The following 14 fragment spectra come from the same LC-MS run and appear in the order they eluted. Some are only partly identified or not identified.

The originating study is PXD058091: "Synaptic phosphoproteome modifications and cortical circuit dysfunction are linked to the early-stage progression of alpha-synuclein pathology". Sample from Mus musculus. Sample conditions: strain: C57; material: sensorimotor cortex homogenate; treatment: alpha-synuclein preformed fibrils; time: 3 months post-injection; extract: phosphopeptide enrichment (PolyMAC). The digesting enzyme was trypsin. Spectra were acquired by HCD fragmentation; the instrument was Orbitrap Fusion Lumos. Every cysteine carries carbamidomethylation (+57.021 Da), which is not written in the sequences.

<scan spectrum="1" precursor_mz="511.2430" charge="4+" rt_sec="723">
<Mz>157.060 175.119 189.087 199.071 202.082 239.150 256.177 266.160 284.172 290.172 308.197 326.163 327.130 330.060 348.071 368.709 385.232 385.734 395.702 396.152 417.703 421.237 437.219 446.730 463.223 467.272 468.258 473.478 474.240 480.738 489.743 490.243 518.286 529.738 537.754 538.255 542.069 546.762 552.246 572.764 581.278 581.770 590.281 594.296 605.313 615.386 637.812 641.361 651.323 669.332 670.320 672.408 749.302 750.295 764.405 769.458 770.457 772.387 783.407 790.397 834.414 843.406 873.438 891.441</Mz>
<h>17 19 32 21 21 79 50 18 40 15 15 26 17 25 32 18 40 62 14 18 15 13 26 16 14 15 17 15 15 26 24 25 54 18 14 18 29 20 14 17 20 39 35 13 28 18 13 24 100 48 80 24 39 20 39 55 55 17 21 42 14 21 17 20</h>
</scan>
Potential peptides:
1) VRPNS[+79.9663]DLSNSTGQSPHHK via the M+1 peak, 0.85
2) none of these, 0.15
Modifications: phosphorylation on S5
What each peak is: 284.172 = y2; 421.237 = y3; 518.286 = y4; 605.313 = y5; 790.397 = y7; 395.702 = y7++; 891.441 = y8; 489.743 = y9++; 546.762 = y10++; 590.281 = y11++; 256.177 = b2; 467.272 = b4; 749.302 = b6; 266.160 = y2-H2O; 772.387 = y7-H2O; 873.438 = y8-H2O; 437.219 = y8-H2O++; 480.738 = y9-H2O++; 537.754 = y10-H2O++; 538.255 = y10-NH3++; 581.278 = y11-H2O++; 581.770 = y11-NH3++; 637.812 = y12-H2O++; 239.150 = b2-NH3; 651.323 = b6-H3PO4; 326.163 = b6-H3PO4++; 764.405 = b7-H3PO4; 189.087 = int(ST); 202.082 = int(SN); 490.243 = y9++ isotope

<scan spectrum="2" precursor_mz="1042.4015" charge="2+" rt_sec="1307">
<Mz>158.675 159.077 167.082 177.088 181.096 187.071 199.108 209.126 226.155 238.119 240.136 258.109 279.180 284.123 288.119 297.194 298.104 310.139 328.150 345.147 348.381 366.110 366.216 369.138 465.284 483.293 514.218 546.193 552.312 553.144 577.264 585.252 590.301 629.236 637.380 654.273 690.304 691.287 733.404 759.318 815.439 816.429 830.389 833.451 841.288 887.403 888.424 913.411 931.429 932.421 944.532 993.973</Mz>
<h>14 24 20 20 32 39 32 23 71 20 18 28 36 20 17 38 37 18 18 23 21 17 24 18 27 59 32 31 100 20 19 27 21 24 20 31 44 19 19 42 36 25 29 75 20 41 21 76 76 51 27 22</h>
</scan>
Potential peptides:
1) KPASVS[+79.9663]PTT[+79.9663]PTS[+79.9663]PTEGEAS, 0.55
2) KPASVS[+79.9663]PT[+79.9663]TPTS[+79.9663]PTEGEAS, 0.20
3) none of these, 0.25
Too few site-determining ions to place the modification firmly.
What each peak is (top candidate): 177.088 = y2; 690.304 = y7; 226.155 = b2; 297.194 = b3; 483.293 = b5; 159.077 = y2-H2O; 288.119 = y3-H2O; 345.147 = y4-H2O; 759.318 = y8-H3PO4; 209.126 = b2-NH3; 279.180 = b3-H2O; 366.216 = b4-H2O; 465.284 = b5-H2O; 552.312 = b6-H3PO4; 830.389 = b8-H2O; 931.429 = b9-H3PO4; 258.109 = int(GEA); 310.139 = int(PTE-H2O); 328.150 = int(PTE); 366.110 = int(S[+79.9663]PT); 514.218 = int(PTEGE); 585.252 = int(PTEGEA)

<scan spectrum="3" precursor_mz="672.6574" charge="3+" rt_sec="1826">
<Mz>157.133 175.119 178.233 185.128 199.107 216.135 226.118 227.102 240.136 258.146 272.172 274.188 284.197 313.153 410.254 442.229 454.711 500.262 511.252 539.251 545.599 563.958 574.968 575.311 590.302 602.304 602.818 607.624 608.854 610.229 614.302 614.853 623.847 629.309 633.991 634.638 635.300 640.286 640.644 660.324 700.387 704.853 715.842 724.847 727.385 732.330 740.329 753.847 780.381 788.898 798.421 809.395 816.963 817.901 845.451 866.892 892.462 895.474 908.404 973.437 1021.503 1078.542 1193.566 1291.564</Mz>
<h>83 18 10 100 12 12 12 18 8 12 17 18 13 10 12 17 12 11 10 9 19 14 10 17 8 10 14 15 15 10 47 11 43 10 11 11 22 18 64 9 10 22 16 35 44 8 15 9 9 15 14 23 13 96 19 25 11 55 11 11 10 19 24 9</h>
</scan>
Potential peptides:
1) AIVPES[+79.9663]KN[+0.9840]GGSPALNNNPR, 0.90
Modifications: phosphorylation on S6 and deamidation on N8
What each peak is: 175.119 = y1; 272.172 = y2; 500.262 = y4; 614.302 = y5; 727.385 = y6; 798.421 = y7; 895.474 = y8; 753.847 = y14++; 866.892 = y16++; 185.128 = b2; 284.197 = b3; 1078.542 = y11-H2O; 1193.566 = y12-H2O; 704.853 = y14-H3PO4++; 817.901 = y16-H3PO4++; 157.133 = a2; 199.107 = int(PE-CO); 227.102 = int(PE); 313.153 = int(GSPA)

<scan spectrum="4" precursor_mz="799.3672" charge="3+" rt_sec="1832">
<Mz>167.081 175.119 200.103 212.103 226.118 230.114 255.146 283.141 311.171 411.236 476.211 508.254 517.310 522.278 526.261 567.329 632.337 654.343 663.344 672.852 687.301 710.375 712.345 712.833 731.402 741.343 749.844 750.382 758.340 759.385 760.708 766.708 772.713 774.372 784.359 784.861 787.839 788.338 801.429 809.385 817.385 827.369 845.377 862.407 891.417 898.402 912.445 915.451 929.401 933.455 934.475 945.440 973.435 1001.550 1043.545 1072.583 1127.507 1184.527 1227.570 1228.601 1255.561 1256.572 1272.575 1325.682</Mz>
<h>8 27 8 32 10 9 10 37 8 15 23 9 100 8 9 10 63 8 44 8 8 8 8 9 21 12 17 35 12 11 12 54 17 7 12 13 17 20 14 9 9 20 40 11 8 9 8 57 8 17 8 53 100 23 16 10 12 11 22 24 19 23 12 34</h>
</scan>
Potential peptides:
1) GMMRPNASQPGGAKDS[+79.9663]VN[+0.9840]GTLAR, 0.90
Modifications: phosphorylation on S16 and deamidation on N18
What each peak is: 175.119 = y1; 517.310 = y5; 632.337 = y6; 731.402 = y7; 898.402 = y8; 476.211 = b4; 687.301 = b6; 758.340 = b7; 845.377 = b8; 973.435 = b9; 1127.507 = b11; 1184.527 = b12; 1255.561 = b13; 749.844 = b15++; 915.451 = y9-H3PO4; 1043.545 = y10-H3PO4; 522.278 = y10-H3PO4++; 1325.682 = y14-H3PO4; 663.344 = y14-H3PO4++; 827.369 = b8-H2O; 741.343 = b15-NH3++; 784.359 = b16-H3PO4++; 891.417 = b18-H3PO4++; 817.385 = a8; 945.440 = a9; 1227.570 = a13; 766.708 = prec-H3PO4+++; 212.103 = int(PN); 226.118 = int(QP); 283.141 = int(PNA); 411.236 = int(PGGAK); 526.261 = int(PGGAKD); 784.861 = b16-H3PO4++ isotope; 1256.572 = b13 isotope

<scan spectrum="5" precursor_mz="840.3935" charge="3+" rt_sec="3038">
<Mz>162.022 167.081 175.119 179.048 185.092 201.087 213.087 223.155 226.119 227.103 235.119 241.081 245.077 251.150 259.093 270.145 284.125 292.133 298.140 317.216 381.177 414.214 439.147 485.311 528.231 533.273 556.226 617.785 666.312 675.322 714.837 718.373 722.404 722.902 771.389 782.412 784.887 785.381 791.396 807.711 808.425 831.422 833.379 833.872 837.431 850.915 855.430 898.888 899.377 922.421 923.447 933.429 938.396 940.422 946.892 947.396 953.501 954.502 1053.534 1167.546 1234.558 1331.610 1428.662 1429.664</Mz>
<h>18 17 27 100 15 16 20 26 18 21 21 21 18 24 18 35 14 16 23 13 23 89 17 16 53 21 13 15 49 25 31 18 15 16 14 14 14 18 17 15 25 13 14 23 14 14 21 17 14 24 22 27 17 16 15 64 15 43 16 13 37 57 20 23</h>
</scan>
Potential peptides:
1) S[+79.9663]SSSVHLMEPQTTVVHNATDGIK via the M+1 peak, 0.25
2) none of these, 0.75
What each peak is: 317.216 = y3; 718.373 = y7; 855.430 = y8; 954.502 = y9; 837.431 = y8-H2O; 284.125 = b6-H3PO4++; 940.422 = b9-H3PO4

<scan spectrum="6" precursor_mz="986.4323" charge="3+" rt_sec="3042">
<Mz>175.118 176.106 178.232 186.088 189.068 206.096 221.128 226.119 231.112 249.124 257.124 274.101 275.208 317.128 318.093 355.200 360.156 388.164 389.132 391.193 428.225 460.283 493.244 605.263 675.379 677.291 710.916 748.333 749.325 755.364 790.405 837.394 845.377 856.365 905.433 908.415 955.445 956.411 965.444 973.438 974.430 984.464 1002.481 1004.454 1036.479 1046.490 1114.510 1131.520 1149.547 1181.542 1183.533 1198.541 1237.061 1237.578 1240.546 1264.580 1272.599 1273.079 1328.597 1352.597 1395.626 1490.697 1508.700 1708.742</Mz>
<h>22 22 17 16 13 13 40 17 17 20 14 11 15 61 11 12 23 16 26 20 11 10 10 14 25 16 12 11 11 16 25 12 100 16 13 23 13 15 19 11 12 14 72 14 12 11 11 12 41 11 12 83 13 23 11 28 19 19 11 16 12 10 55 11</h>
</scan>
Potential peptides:
1) FTIDSDAISASS[+79.9663]PEKEPQQPAGGGDTDR via the M+1 peak, 0.55
2) FTIDSDAISAS[+79.9663]SPEKEPQQPAGGGDTDR via the M+1 peak, 0.15
3) FTIDSDAIS[+79.9663]ASSPEKEPQQPAGGGDTDR via the M+1 peak, 0.10
4) FTIDS[+79.9663]DAISASSPEKEPQQPAGGGDTDR via the M+1 peak, 0.10
Too few site-determining ions to place the modification firmly.
What each peak is (top candidate): 175.118 = y1; 391.193 = y3; 677.291 = y7; 748.333 = y8; 845.377 = y9; 973.438 = y10; 1198.541 = y12; 1240.546 = y24++; 249.124 = b2; 956.411 = y10-NH3; 1181.542 = y12-NH3; 231.112 = b2-H2O; 1131.520 = b21-H2O++; 221.128 = a2; 186.088 = int(AGG); 226.119 = int(PAG); 318.093 = int(DSD); 355.200 = int(PEK); 389.132 = int(DSDA)

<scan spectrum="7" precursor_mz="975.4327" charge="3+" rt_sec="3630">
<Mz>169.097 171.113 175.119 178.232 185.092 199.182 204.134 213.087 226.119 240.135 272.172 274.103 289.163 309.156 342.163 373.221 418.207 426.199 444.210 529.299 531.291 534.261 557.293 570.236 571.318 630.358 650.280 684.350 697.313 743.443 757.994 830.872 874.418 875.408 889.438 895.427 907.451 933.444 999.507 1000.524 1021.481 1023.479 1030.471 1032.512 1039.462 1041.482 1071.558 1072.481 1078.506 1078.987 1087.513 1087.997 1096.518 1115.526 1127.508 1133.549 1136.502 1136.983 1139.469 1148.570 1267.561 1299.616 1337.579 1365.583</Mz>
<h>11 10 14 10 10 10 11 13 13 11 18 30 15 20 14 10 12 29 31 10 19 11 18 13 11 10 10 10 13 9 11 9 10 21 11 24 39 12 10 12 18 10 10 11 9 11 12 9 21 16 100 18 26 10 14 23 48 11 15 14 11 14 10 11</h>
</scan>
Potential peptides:
1) LTGPSS[+79.9663]VGPGPTDPDSDDDSSDLVIENR via the M+2 peak, 0.25
2) LTGPS[+79.9663]SVGPGPTDPDSDDDSSDLVIENR via the M+2 peak, 0.25
3) LT[+79.9663]GPSSVGPGPTDPDSDDDSSDLVIENR via the M+2 peak, 0.15
4) LTGPSSVGPGPTDPDSDDDSS[+79.9663]DLVIENR via the M+2 peak, 0.10
5) none of these, 0.25
Too few site-determining ions to place the modification firmly.
What each peak is (top candidate): 175.119 = y1; 289.163 = y2; 418.207 = y3; 531.291 = y4; 630.358 = y5; 743.443 = y6; 1072.481 = y20++; 1030.471 = b11; 1148.570 = b13-H3PO4

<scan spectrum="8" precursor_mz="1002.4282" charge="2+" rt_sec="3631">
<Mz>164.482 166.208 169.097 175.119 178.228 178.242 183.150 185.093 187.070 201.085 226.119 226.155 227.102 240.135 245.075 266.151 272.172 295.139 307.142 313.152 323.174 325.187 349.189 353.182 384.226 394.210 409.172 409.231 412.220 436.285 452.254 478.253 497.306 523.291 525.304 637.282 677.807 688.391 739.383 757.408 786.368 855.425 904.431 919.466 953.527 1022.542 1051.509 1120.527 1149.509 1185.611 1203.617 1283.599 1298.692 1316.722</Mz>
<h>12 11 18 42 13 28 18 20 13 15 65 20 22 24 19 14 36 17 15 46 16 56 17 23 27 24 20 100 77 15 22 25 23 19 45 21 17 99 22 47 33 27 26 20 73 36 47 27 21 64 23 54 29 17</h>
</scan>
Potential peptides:
1) SPQVLYS[+79.9663]PVS[+79.9663]PLS[+79.9663]PHR, 0.95
2) SPQVLY[+79.9663]SPVS[+79.9663]PLS[+79.9663]PHR, 0.05
Too few site-determining ions to place the modification firmly.
Modifications: phosphorylation on S7, phosphorylation on S10 and phosphorylation on S13
What each peak is (top candidate): 175.119 = y1; 409.231 = y3; 786.368 = y6; 185.093 = b2; 313.152 = b3; 412.220 = b4; 525.304 = b5; 478.253 = y4-H3PO4; 688.391 = y6-H3PO4; 1051.509 = y9-H3PO4; 295.139 = b3-H2O; 394.210 = b4-H2O; 384.226 = a4; 497.306 = a5; 226.119 = int(PQ); 325.187 = int(PQV)

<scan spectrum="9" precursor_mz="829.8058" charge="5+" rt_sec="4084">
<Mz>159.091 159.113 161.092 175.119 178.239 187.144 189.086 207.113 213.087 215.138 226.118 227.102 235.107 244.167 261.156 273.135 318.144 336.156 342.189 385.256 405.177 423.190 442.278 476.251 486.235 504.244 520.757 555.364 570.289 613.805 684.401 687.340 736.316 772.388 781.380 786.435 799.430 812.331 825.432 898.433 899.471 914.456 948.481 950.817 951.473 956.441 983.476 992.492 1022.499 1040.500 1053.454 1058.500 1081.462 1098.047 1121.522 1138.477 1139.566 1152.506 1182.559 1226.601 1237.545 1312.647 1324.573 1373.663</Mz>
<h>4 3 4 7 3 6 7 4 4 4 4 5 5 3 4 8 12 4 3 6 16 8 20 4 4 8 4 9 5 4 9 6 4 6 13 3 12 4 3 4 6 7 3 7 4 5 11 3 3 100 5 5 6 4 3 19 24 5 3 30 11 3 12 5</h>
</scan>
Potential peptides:
1) QGRPS[+79.9663]PTSPVKPSS[+79.9663]PASKPDGQPELPLTDREMEILNK via the M+1 peak, 0.15
2) QGRPSPTS[+79.9663]PVKPSS[+79.9663]PASKPDGQPELPLTDREMEILNK via the M+1 peak, 0.10
3) QGRPS[+79.9663]PTS[+79.9663]PVKPSSPASKPDGQPELPLTDREMEILNK via the M+1 peak, 0.10
4) none of these, 0.65
Too few site-determining ions to place the modification firmly.
What each peak is (top candidate): 261.156 = y2; 244.167 = y4++; 786.435 = y13++; 899.471 = y15++; 1098.047 = y19++; 342.189 = b3; 1312.647 = b12

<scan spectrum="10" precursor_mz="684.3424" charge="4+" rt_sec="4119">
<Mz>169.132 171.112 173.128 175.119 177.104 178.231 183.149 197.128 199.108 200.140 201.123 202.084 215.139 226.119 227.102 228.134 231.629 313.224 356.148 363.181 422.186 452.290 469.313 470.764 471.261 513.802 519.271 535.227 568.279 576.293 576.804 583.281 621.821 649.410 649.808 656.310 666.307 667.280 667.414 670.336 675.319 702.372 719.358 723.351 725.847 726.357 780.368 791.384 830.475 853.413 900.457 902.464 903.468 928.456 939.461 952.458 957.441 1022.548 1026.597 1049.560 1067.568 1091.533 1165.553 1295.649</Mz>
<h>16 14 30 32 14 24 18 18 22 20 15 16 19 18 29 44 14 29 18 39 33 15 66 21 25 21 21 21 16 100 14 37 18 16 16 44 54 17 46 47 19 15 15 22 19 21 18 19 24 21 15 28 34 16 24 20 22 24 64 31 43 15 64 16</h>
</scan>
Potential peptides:
1) KLQVPTPEEMSNLTPESS[+79.9663]PELAKK via the M+1 peak, 0.35
2) KLQVPTPEEMSNLTPES[+79.9663]SPELAKK via the M+1 peak, 0.20
3) none of these, 0.45
Too few site-determining ions to place the modification firmly.
What each peak is (top candidate): 939.461 = y8; 1165.553 = y10; 583.281 = y10++; 469.313 = b4; 667.414 = b6; 1022.548 = b9; 1067.568 = y10-H3PO4; 452.290 = b4-NH3; 649.410 = b6-H2O

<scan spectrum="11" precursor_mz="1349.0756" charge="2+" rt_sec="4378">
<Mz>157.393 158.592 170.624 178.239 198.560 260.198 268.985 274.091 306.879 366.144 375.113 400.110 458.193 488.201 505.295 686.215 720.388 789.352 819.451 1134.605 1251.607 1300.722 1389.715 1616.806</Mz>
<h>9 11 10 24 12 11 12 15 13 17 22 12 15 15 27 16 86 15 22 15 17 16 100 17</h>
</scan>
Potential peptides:
1) SDDGLSTAS[+79.9663]S[+79.9663]PEPGTSDLVGSASSALK via the M+1 peak, 0.30
2) SDDGLS[+79.9663]TASS[+79.9663]PEPGTSDLVGSASSALK via the M+1 peak, 0.25
3) SDDGLST[+79.9663]ASS[+79.9663]PEPGTSDLVGSASSALK via the M+1 peak, 0.20
4) SDDGLS[+79.9663]TAS[+79.9663]SPEPGTSDLVGSASSALK via the M+1 peak, 0.05
5) none of these, 0.20
Too few site-determining ions to place the modification firmly.
What each peak is (top candidate): 260.198 = y2; 505.295 = y5; 720.388 = y8; 819.451 = y9; 1134.605 = y12; 1389.715 = y15; 375.113 = b4; 488.201 = b5

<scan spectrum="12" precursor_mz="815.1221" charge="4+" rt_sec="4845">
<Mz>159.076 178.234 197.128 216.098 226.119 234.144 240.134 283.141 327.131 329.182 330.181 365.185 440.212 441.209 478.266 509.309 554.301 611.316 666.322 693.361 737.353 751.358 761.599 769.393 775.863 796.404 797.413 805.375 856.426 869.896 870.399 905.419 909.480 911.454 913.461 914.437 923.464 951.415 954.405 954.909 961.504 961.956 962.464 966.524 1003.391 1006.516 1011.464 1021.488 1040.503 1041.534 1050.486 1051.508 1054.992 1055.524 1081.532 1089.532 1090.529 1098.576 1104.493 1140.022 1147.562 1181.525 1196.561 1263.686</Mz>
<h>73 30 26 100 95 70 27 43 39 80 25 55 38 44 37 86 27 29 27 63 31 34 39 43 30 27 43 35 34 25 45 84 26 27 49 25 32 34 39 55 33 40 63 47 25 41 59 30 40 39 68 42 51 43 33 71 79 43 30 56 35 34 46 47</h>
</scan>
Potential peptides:
1) SAGPQSQLLASVIAEKS[+79.9663]RS[+79.9663]PS[+79.9663]TESQLMSK, 0.70
2) SAGPQSQLLASVIAEKS[+79.9663]RS[+79.9663]PST[+79.9663]ESQLMSK, 0.05
3) none of these, 0.25
Too few site-determining ions to place the modification firmly.
What each peak is (top candidate): 234.144 = y2; 365.185 = y3; 478.266 = y4; 693.361 = y6; 1003.391 = y16++; 159.076 = b2; 216.098 = b3; 441.209 = b5; 805.375 = y7-NH3; 1089.532 = y10-H3PO4; 954.405 = y16-H3PO4++; 226.119 = int(AGP); 283.141 = int(GPQ); 329.182 = int(SQL); 954.909 = y16-H3PO4++ isotope; 1090.529 = y10-H3PO4 isotope

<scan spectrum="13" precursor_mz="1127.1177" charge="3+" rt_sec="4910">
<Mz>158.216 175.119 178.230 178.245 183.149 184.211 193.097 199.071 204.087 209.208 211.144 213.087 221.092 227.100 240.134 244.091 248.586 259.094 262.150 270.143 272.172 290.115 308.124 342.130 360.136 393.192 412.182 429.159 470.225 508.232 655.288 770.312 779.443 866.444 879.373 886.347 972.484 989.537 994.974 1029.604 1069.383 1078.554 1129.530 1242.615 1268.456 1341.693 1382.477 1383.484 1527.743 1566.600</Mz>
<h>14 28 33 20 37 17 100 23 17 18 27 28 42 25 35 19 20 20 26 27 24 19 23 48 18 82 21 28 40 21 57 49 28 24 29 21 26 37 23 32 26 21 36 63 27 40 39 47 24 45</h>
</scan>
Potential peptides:
1) GYSSLDQSPDEKPLVALDT[+79.9663]DS[+79.9663]DDDFDMSR via the M+1 peak, 0.40
2) GYSSLDQS[+79.9663]PDEKPLVALDTDS[+79.9663]DDDFDMSR via the M+1 peak, 0.35
3) GYSSLDQS[+79.9663]PDEKPLVALDT[+79.9663]DSDDDFDMSR via the M+1 peak, 0.05
4) none of these, 0.20
Too few site-determining ions to place the modification firmly.
What each peak is (top candidate): 175.119 = y1; 262.150 = y2; 393.192 = y3; 655.288 = y5; 770.312 = y6; 221.092 = b2; 308.124 = b3; 1069.383 = y9-H3PO4; 290.115 = b3-H2O; 193.097 = a2; 342.130 = int(PDE); 429.159 = int(SPDE); 470.225 = int(PDEK)

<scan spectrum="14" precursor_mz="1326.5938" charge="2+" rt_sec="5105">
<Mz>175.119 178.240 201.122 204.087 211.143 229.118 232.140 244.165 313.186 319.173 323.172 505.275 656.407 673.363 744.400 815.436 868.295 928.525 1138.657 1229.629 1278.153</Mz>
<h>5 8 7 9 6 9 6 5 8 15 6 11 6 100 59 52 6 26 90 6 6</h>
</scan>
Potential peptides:
1) AIQAGCS[+79.9663]QDDDCLPLLAAPASVSGR, 0.90
Modifications: phosphorylation on S7
What each peak is: 175.119 = y1; 232.140 = y2; 319.173 = y3; 505.275 = y5; 673.363 = y7; 744.400 = y8; 815.436 = y9; 928.525 = y10; 1138.657 = y12; 313.186 = b3; 211.143 = int(LP)